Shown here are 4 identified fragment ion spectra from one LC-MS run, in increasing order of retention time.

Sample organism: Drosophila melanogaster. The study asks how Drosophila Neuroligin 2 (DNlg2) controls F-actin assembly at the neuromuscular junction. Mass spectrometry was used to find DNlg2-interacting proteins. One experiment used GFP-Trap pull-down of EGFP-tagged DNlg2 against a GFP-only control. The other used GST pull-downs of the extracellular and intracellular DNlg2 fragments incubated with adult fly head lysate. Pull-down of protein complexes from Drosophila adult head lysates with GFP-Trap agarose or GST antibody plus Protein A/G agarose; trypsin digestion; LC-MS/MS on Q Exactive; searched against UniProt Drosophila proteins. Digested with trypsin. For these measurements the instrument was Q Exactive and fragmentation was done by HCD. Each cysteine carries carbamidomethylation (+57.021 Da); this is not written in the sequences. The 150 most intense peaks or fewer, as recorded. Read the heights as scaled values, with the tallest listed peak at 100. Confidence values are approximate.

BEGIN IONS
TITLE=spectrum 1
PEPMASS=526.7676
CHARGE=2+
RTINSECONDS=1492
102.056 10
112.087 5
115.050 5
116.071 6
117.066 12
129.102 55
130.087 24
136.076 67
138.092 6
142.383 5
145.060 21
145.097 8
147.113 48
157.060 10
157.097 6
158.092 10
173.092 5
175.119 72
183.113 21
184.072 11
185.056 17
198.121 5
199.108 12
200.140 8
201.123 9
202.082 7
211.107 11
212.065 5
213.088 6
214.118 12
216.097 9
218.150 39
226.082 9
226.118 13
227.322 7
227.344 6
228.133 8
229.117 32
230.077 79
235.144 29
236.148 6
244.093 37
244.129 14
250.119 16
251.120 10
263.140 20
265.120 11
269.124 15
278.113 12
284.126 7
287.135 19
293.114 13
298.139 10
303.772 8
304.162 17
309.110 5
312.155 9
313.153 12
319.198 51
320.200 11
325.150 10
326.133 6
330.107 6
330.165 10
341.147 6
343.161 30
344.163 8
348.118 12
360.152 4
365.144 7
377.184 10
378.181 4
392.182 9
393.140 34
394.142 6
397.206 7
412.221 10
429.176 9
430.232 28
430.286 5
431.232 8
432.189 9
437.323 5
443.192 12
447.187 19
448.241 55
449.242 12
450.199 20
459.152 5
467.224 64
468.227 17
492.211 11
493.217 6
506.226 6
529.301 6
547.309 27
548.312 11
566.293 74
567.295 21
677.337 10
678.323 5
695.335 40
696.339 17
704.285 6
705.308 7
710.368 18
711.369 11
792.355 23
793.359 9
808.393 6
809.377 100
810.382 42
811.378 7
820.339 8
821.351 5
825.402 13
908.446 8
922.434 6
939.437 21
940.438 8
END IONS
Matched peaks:
y1 +K	147.113
y2 +A	218.150
y3 +T	319.198
y4 +E	448.241
y5 +V	547.309
y6 +Y	710.368
y7 +N[Deamidated]	825.402
y8 +N	939.437
b2 +LN	228.133
b3 +N[Deamidated]	343.161
b4 +Y	506.226
y1-H2O	129.102
y1-NH3	130.087
y2-NH3	201.123
y4-H2O	430.232
y5-H2O	529.301
b2-NH3	211.107
b3-H2O	325.150
b3-NH3	326.133
a2	200.140
int VET-H2O	312.155
int VET	330.165
int YVE	392.182
int NN[Deamidated]Y	393.140
int NN[Deamidated]YV	492.211
imm(E)	102.056
imm(Y)	136.076
y3 13C	320.200
b3 13C	344.163
int NN[Deamidated]Y 13C	394.142
y4-H2O 13C	431.232
y4 13C	449.242
int NN[Deamidated]YV 13C	493.217
y5 13C	548.312
y6 13C	711.369
y8 13C	940.438
Likeliest peptide: LNN[Deamidated]YVETAK
Certainty: high
Alternative assignments: LN[Deamidated]NYVETAK - very low
The doubt is over which residue is modified.
Modified residues: deamidation on N3; Mass error: +2.0 ppm; Cleavages seen: 8 of 8; Measured neutral mass: 1051.521 Da; Residues the ladder does not order: none

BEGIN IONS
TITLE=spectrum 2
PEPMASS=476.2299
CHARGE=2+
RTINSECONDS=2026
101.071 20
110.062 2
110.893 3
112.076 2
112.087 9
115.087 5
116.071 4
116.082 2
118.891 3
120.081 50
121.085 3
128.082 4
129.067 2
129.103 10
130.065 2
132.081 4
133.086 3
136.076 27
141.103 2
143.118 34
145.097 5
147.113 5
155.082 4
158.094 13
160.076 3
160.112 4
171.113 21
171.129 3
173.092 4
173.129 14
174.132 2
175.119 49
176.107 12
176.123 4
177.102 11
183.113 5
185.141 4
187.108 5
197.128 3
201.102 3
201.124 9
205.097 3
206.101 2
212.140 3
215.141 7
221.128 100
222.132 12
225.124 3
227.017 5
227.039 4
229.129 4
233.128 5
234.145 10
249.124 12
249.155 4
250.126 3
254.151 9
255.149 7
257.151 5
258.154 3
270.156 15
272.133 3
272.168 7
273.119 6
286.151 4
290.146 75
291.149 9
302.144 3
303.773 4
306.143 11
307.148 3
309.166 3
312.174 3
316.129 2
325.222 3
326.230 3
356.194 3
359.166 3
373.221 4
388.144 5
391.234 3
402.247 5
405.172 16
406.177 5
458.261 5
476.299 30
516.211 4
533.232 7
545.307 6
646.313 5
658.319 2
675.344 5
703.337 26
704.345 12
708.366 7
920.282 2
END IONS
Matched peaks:
y1 +R	175.119
y2 +D	290.146
y3 +N[Deamidated]	405.172
y4 +Q	533.232
y5 +L	646.313
y6 +G	703.337
b2 +TF	249.124
b3 +G	306.143
y1-NH3	158.094
y2-H2O	272.133
y2-NH3	273.119
y3-NH3	388.144
a2	221.128
int GL-CO	143.118
int GL	171.113
int FG-CO	177.102
int FG	205.097
imm(Q)	101.071
imm(R-NH3)	112.087
imm(F)	120.081
imm(F) 13C	121.085
y1 13C	176.123
a2 13C	222.132
b2 13C	250.126
y2 13C	291.149
b3 13C	307.148
y3 13C	406.177
y6 13C	704.345
Likeliest peptide: TFGLQN[Deamidated]DR
Certainty: very high
Alternative assignments: none
Modified residues: deamidation on N6; Mass error: -0.5 ppm; Cleavages seen: 6 of 7; Measured neutral mass: 950.445 Da; Residues the ladder does not order: T1-F2

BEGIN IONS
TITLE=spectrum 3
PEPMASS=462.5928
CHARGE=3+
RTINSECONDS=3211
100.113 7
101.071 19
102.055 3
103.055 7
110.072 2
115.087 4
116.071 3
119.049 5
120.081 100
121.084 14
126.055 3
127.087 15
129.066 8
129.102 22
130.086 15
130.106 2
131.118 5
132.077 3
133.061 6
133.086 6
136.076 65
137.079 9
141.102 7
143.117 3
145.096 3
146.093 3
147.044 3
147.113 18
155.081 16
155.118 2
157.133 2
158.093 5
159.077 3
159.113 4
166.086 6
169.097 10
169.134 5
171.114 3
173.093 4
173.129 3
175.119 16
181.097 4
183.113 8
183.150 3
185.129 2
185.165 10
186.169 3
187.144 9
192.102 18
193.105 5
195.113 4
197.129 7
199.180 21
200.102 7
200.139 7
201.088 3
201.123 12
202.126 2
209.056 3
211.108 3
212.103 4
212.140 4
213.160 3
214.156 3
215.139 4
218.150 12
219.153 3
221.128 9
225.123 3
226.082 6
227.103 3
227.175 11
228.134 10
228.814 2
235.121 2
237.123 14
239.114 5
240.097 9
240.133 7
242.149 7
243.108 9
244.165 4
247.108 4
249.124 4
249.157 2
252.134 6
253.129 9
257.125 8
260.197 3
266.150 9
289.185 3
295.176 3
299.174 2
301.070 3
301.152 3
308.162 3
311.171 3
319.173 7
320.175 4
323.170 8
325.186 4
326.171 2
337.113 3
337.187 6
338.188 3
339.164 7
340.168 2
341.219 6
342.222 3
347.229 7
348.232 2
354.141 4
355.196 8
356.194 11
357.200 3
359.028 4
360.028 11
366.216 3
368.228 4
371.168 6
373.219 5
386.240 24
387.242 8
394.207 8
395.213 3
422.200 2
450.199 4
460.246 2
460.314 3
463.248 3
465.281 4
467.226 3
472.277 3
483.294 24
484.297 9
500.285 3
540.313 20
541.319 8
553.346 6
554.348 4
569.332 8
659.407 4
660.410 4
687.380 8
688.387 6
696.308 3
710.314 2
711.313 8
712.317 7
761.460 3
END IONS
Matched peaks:
y1 +K	147.113
y2 +A	218.150
y3 +A	289.185
y3^2+	145.096
y4 +P	386.240
y5 +P	483.294
y5^2+	242.149
y6 +G	540.313
y7 +F	687.380
b2 +LN	228.134
b3 +Q	356.194
y1-H2O	129.102
y1-NH3	130.086
y2-NH3	201.123
y4-H2O	368.228
b2-NH3	211.108
b3-NH3	339.164
b4-NH3	467.226
a2	200.139
int PAA	240.133
int GPP	252.134
int PPA	266.150
int GPPA	323.170
int PPAA	337.187
int NQQ	371.168
imm(Q)	101.071
imm(F)	120.081
imm(F) 13C	121.084
y1-H2O 13C	130.106
y2-NH3 13C	202.126
y2 13C	219.153
int PPAA 13C	338.188
b3-NH3 13C	340.168
b3 13C	357.200
y4 13C	387.242
y5 13C	484.297
y6 13C	541.319
y7 13C	688.387
Likeliest peptide: LNQQLTFGPPAAK with an M+1 precursor
Certainty: very high
Alternative assignments: none
Modified residues: none; Cleavages seen: 9 of 12; Measured neutral mass: 1384.757 Da (M+1 peak); Residues the ladder does not order: L1-N2, Q4-T6

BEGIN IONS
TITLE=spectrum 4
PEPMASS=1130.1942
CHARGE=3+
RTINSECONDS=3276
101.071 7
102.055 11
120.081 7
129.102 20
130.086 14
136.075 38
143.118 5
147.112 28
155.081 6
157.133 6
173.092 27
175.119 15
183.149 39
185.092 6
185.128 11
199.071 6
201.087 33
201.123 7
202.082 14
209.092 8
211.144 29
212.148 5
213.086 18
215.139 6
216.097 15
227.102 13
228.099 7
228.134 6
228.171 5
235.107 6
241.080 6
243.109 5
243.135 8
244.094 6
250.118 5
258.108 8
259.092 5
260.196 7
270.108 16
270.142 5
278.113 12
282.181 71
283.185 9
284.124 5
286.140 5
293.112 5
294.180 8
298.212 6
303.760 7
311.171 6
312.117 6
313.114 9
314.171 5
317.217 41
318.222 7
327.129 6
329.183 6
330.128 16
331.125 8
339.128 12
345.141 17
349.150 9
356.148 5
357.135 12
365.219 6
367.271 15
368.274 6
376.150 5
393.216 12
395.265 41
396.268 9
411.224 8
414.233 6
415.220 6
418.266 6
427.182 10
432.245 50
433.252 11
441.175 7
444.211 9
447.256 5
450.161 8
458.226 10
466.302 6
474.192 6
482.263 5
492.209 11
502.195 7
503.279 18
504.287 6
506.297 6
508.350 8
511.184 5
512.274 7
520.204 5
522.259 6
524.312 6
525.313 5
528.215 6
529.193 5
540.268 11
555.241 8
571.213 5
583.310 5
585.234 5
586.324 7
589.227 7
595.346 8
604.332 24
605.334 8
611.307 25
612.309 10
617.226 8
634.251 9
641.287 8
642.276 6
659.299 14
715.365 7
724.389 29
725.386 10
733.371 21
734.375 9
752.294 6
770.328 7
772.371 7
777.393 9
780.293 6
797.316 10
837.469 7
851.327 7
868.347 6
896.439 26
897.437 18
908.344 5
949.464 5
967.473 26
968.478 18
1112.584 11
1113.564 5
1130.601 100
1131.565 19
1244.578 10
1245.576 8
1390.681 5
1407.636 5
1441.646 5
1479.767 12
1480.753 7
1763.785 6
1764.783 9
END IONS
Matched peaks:
y1 +K	147.112
y2 +I	260.196
y3 +G	317.217
y4 +N[Deamidated]	432.245
y5 +A	503.279
y6 +T	604.332
y7 +E	733.371
y8 +Y	896.439
y9 +A	967.473
y11 +NY	1244.578
y12 +Y	1407.636
y16	1763.785
b2 +AE	201.087
b3 +E	330.128
b4 +P	427.182
b5 +I	540.268
b6 +A	611.307
b7 +I	724.389
b8 +I	837.469
y1-H2O	129.102
y1-NH3	130.086
y4-H2O	414.233
y4-NH3	415.220
y6-H2O	586.324
y7-H2O	715.365
y9-H2O	949.464
b3-H2O	312.117
b5-H2O	522.259
a2	173.092
a5	512.274
a6	583.310
int AN[Deamidated]G	244.094
int PDG	270.108
int PIA	282.181
int N[Deamidated]GI	286.140
int IAI	298.212
int ISQ-H2O	311.171
int ESN-H2O	313.114
int SQE-H2O	327.129
int ISQ	329.183
int ESN	331.125
int SQE	345.141
int NYA	349.150
int PIAI	395.265
int EPIA	411.224
int YNY	441.175
int ESNI	444.211
int ISQE	458.226
int PIAII	508.350
int PDGSY	520.204
imm(Q)	101.071
imm(E)	102.055
imm(Y)	136.075
int PIA 13C	283.185
y3 13C	318.222
int PIAI 13C	396.268
y4 13C	433.252
y6 13C	605.334
b6 13C	612.309
b7 13C	725.386
y7 13C	734.375
y8 13C	897.437
y9 13C	968.478
y11 13C	1245.576
y16 13C	1764.783
Likeliest peptide: AEEPIAIISQESNIEPDGSYNYAYETAN[Deamidated]GIK with an M+1 precursor
Certainty: high
Alternative assignments: none
Modified residues: deamidation on N28; Cleavages seen: 19 of 30; Measured neutral mass: 3387.561 Da (M+1 peak); Residues the ladder does not order: A1-E2, S9-E15, P16-S19, N21-Y22